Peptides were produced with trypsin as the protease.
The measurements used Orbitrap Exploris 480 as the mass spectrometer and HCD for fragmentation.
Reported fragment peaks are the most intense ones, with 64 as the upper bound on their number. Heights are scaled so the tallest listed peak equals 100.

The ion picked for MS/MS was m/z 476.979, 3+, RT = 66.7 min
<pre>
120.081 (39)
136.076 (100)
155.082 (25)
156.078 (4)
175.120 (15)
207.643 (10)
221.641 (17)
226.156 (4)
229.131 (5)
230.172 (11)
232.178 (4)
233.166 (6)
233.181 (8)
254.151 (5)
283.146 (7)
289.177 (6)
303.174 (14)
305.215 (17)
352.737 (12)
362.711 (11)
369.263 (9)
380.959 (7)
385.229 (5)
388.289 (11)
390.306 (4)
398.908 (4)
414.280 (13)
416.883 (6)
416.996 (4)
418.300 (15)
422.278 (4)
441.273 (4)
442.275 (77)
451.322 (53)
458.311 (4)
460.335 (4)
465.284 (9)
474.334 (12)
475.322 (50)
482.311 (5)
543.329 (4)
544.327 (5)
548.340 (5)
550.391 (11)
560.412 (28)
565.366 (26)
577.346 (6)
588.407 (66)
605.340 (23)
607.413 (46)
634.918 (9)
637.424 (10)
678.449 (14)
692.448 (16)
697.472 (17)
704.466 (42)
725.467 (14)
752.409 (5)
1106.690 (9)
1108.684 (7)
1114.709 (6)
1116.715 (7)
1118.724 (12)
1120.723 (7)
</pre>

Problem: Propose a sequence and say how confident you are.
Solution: {"[TMTpro]-LGLHPGVK[TMTpro]": "confident, 99%"}

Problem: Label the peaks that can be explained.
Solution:
451.322,y1
550.391,y2
607.413,y3
704.466,y4
352.737,y4²⁺
418.300,b1
475.322,b2
588.407,b3
725.467,b4
390.306,a1
560.412,a3
697.472,a4
254.151,int. PGV
305.215,whole tag

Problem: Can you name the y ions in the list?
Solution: y1, y2, y3 and y4.